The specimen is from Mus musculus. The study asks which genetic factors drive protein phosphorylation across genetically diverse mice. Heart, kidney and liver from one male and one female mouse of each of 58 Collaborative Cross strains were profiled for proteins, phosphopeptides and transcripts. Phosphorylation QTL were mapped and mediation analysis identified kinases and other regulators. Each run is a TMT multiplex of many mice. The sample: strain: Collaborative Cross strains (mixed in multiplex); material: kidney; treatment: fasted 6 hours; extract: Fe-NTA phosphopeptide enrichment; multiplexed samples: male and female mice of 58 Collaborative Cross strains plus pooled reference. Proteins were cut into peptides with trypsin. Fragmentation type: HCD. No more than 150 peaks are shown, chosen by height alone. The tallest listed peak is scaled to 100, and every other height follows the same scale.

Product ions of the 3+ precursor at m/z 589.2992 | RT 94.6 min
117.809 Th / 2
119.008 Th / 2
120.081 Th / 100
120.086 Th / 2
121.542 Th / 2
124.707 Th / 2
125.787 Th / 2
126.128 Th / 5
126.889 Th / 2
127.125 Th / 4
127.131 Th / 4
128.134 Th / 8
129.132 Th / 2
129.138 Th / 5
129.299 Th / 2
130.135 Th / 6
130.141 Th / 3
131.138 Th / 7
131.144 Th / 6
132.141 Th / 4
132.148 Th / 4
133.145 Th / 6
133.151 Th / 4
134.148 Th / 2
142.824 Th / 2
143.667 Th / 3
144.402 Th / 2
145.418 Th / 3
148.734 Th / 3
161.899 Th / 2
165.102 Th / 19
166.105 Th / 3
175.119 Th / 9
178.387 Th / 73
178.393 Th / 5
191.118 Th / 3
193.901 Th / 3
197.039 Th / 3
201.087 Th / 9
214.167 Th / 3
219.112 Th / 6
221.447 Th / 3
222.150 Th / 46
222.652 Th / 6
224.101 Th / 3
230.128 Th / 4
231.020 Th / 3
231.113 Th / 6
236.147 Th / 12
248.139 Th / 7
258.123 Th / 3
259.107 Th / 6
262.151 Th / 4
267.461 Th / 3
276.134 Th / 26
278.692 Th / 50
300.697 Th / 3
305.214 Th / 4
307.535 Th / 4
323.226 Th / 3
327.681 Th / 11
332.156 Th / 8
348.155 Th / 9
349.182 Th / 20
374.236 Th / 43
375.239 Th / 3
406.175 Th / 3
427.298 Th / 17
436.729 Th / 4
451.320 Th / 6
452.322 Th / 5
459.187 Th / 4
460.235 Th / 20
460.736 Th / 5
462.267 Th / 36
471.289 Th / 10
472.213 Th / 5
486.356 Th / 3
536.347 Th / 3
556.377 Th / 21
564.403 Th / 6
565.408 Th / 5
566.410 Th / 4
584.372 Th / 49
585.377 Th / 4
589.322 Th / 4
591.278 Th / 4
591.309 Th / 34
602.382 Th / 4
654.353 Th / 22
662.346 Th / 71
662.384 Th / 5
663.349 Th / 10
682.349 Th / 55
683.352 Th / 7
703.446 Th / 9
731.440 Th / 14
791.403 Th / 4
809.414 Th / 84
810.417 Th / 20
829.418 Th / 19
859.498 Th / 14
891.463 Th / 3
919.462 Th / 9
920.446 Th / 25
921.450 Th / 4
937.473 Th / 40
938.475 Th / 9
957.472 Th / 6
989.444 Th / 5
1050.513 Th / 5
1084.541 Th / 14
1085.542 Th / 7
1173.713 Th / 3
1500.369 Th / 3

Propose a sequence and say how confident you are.
[+304.2071]-S[+79.9663]PLFQFAEISSR, probability 99%

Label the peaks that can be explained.
| m/z | ion |
|---|---|
| 120.081 | immonium F |
| 126.128 | reporter |
| 127.125 | reporter |
| 127.131 | reporter |
| 128.134 | reporter |
| 129.132 | reporter |
| 129.138 | reporter |
| 130.135 | reporter |
| 130.141 | reporter |
| 131.138 | reporter |
| 131.144 | reporter |
| 132.141 | reporter |
| 132.148 | reporter |
| 133.145 | reporter |
| 133.151 | reporter |
| 134.148 | reporter |
| 175.119 | y1 |
| 191.118 | FA-CO internal |
| 201.087 | AE internal |
| 219.112 | FA internal |
| 248.139 | FQ-CO internal |
| 262.151 | y2 |
| 276.134 | FQ internal |
| 305.214 | tag ion |
| 332.156 | y3-NH3 |
| 348.155 | FAE internal |
| 349.182 | y3 |
| 460.235 | y8-H2O++ |
| 460.736 | y8-H2O++ iso1 |
| 462.267 | y4 |
| 471.289 | b2-H3PO4 |
| 472.213 | b1 |
| 584.372 | b3-H3PO4 |
| 585.377 | b3-H3PO4 iso1 |
| 591.309 | y5 |
| 654.353 | a3 |
| 662.346 | y6 |
| 663.349 | y6 iso1 |
| 682.349 | b3 |
| 683.352 | b3 iso1 |
| 731.440 | b4-H3PO4 |
| 791.403 | y7-H2O |
| 809.414 | y7 |
| 810.417 | y7 iso1 |
| 829.418 | b4 |
| 859.498 | b5-H3PO4 |
| 919.462 | y8-H2O |
| 920.446 | y8-NH3 |
| 921.450 | y8-NH3 iso1 |
| 937.473 | y8 |
| 938.475 | y8 iso1 |
| 957.472 | b5 |
| 1084.541 | y9 |
| 1085.542 | y9 iso1 |